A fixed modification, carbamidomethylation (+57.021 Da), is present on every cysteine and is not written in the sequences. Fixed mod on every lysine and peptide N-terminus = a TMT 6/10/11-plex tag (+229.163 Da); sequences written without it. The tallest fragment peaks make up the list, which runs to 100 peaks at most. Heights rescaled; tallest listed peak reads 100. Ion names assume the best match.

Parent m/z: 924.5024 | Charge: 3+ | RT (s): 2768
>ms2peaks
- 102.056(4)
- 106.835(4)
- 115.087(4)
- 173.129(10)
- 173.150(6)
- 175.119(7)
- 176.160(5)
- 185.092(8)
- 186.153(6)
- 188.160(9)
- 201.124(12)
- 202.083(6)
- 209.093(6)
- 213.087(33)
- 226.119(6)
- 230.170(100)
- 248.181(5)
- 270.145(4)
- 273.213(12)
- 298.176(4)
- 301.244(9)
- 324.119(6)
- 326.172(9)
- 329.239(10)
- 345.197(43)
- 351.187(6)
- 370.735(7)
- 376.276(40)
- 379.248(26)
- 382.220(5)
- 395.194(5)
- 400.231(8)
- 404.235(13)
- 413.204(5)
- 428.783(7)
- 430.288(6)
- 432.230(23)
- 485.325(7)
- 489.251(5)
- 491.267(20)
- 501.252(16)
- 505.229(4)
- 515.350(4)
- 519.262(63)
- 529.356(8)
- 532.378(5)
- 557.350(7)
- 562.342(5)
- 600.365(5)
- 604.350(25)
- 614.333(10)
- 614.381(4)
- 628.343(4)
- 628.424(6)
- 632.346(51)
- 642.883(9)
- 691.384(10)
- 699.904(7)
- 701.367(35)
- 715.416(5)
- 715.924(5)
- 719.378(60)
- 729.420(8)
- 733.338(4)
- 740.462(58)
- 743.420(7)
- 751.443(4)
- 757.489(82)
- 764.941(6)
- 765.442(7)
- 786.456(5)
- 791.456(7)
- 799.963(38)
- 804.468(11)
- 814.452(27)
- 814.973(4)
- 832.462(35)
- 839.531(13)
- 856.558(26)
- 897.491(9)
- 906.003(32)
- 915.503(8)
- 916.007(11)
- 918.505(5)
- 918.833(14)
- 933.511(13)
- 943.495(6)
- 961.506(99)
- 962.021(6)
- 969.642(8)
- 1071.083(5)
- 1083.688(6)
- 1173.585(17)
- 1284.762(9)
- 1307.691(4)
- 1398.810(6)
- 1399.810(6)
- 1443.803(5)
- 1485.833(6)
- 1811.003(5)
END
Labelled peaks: 376.276 is y1 +K; 532.378 is y2 +R; 757.489 is y4 +PQ; 379.248 is y4(2+); 856.558 is y5 +V; 428.783 is y5(2+); 969.642 is y6 +I; 485.325 is y6(2+); 1083.688 is y7 +N; 1284.762 is y10 +GGS; 642.883 is y10(2+); 1398.810 is y11 +N; 699.904 is y11(2+); 1485.833 is y12 +S; 743.420 is y12(2+); 799.963 is y13(2+) +L; 1811.003 is y15 +PD; 906.003 is y15(2+); 345.197 is b1 +D; 432.230 is b2 +S; 519.262 is b3 +S; 632.346 is b4 +I; 719.378 is b5 +S; 832.462 is b6 +L; 961.506 is b7 +E; 1173.585 is b9 +PD; 515.350 is y2-NH3; 740.462 is y4-NH3; 370.735 is y4-NH3(2+); 839.531 is y5-NH3; 791.456 is y13-NH3(2+); 897.491 is y15-NH3(2+); 501.252 is b3-H2O; 614.333 is b4-H2O; 701.367 is b5-H2O; 814.452 is b6-H2O; 943.495 is b7-H2O; 404.235 is a2; 491.267 is a3; 604.350 is a4; 691.384 is a5; 804.468 is a6; 933.511 is a7; 918.505 is p-H2O(3+); 918.833 is p-NH3(3+); 173.129 is internal SI-CO; 185.092 is internal PD-CO; 201.124 is internal SI; 202.083 is internal SN; 213.087 is internal PD; 226.119 is internal PQ; 326.172 is internal PDL; 382.220 is internal PQR; 413.204 is internal PDLS; 102.056 is imm E; 230.170 is intact tag; 1399.810 is y11 M+1
Putative peptide: DSSISLEPDLSNGGSNIVPQRK
How sure: 0.99
Elemental formula: C112[13C]8H201N31[15N]2O41; Explained intensity: 83%; Cleavages seen: 17 of 21; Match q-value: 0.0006; From protein: Cardiomyopathy-associated protein 5 (Cmya5, Q70KF4); Protein's organism: Mus musculus; Neutral mass: 2770.485 Da

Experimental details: Species sampled: Mus musculus. The sample: strain: C57BL/6 background; material: tibialis anterior muscle; health: mixed: healthy and Duchenne muscular dystrophy models; time: 16 weeks of age; multiplexed genotypes: wild type, mdx, mdx52 (3 mice each); fraction: IEF fraction 46. Protease for the digest: trypsin. The mass spectrometer used was Q Exactive, with HCD as the fragmentation method.